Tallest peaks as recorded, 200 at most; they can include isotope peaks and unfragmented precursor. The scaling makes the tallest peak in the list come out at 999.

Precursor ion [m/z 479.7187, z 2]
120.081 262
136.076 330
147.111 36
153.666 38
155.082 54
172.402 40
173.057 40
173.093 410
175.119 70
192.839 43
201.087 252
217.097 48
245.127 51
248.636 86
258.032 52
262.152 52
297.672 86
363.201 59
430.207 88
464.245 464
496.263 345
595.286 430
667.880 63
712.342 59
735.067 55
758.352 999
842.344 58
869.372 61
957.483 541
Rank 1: AEYMTTSR
Certainty: 0.99
Elemental formula: C39H63N11O15S | Error: +0.3 ppm | Matched intensity: 61% | Bonds covered: 6 of 7
Marked peaks:
y1	175.119
y2	262.152
y3	363.201
y4	464.245
y5	595.286
y6	758.352
b2	201.087
y2-NH3	245.127
y7-H2O	869.372
a2	173.093
Y immonium	136.076

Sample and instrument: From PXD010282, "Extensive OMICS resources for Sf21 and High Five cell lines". Species listed for the study: Spodoptera frugiperda and Trichoplusia ni. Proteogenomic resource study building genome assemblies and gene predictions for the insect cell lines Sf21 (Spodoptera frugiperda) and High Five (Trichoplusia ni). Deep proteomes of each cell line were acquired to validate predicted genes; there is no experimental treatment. Recorded for this sample: strain: High Five; material: cells; extract: tryptic peptides, high pH reversed-phase prefractionated; method: MaxQuant Andromeda peak list, HCD FTMS. The digest was prepared with trypsin. The peak lists were processed by MaxQuant, which moves fragments of known charge to their 1+ m/z.